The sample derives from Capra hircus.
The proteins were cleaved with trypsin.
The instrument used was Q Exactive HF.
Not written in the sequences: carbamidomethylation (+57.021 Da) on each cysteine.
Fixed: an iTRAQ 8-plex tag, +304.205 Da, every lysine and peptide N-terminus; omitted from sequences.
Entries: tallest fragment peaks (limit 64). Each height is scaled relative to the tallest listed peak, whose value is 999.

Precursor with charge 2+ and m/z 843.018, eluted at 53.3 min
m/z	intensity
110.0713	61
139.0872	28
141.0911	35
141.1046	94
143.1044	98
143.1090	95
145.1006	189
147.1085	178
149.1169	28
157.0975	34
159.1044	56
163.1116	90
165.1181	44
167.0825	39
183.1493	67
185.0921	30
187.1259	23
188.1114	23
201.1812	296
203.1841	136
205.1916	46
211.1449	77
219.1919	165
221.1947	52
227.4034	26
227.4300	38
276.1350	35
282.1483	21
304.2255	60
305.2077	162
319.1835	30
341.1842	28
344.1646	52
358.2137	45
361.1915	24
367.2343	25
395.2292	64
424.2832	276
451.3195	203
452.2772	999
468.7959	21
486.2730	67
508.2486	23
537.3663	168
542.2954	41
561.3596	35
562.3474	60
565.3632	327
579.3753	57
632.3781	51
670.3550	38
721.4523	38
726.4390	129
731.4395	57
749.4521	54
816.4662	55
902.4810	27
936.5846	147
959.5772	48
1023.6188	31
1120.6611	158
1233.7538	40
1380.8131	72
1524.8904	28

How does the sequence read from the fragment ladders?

The precursor, m/z 843.018 with charge state 2+, has neutral mass 1684.021 Da.

y series, C-terminal residue first, counted from water plus a proton (19.018):
y1 451.3195: +432.3017 = K(+304.21)
y2 579.3753: +128.0558 = Q
y3 726.4390: +147.0637 = F
y5 936.5846: +210.1456 = a gap consistent with L/I + P
y6 1023.6188: +87.0342 = S
y7 1120.6611: +97.0423 = P
y8 1233.7538: +113.0927 = L/I
From the final y ion to the full peptide (MH+): 451.27 = F with the terminal +304.21

b ions in order from the N-terminus, measured from a proton (1.007):
b1 452.2772: +451.2699 = F with the terminal +304.21
b2 565.3632: +113.0860 = L/I
b4 749.4521: +184.0889 = a gap consistent with P + S
b6 959.5772: +210.1251 = a gap consistent with L/I + P
Subtract the last b ion from the whole peptide (MH+, less water): 707.44 = a gap that this step does not resolve

Partial sequence: FLPS[210.1251]FQK. I and L are not distinguished.

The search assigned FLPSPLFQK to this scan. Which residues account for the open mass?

Gap 210.1251 -> PL (210.137)
Calculated mass 1684.017 Da; observed 1684.021 Da.

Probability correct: 0.99
What each peak is: 157.0975 int(PS-CO), 167.0825 int(PS-H2O), 183.1493 int(LP-CO), 185.0921 int(PS), 211.1449 int(LP), 276.1350 int(FQ), 358.2137 int(PLF), 395.2292 int(LPSP), 424.2832 a1, 451.3195 y1, 452.2772 b1, 468.7959 y5²⁺, 486.2730 int(PLFQ), 537.3663 a2, 542.2954 int(PSPLF), 562.3474 y2-NH3, 565.3632 b2, 579.3753 y2, 670.3550 int(PSPLFQ), 721.4523 a4, 726.4390 y3, 731.4395 b4-H2O, 749.4521 b4, 936.5846 y5, 959.5772 b6, 1023.6188 y6, 1120.6611 y7, 1233.7538 y8